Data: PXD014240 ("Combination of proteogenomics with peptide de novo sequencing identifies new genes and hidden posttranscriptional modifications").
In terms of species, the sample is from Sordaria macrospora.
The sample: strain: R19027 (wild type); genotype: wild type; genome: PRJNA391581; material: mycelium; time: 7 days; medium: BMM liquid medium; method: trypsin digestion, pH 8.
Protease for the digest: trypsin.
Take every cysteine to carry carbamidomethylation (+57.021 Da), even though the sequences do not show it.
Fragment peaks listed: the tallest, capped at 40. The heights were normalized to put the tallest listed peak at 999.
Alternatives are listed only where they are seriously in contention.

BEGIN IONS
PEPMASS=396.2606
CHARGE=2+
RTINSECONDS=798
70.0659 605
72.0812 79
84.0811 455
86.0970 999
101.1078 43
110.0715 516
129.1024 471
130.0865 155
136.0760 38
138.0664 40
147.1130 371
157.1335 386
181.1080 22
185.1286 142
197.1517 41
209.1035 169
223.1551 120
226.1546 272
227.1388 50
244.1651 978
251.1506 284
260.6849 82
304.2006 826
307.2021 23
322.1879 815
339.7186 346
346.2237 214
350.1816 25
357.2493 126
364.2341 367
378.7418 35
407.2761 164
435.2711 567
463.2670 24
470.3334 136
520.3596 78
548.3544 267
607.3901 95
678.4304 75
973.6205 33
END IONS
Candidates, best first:
1) LAHLIPK [99%]
PTMs: none | Chemical formula: C38H66N10O8 | Monoisotopic mass: 790.5065 Da | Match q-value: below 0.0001 | From protein: GYF domain-containing protein (SMACR_07280, A0A8S8ZI36) | Position in protein: 375-381
Peak annotations:
70.07 imm. P
84.08 imm. K-NH3
86.10 imm. L/I
101.11 imm. K
110.07 imm. H
129.10 y1-H2O
130.09 y1-NH3
147.11 y1
157.13 a2
181.11 internal-AH-CO
185.13 b2
209.10 internal-AH
223.16 internal-HL-CO
226.15 y2-H2O
227.14 y2-NH3
244.17 y2
251.15 internal-HL
304.20 y5(2+)
322.19 b3
339.72 y6(2+)
357.25 y3
364.23 internal-HLI
407.28 a4
435.27 b4
470.33 y4
520.36 a5
548.35 b5
607.39 y5
678.43 y6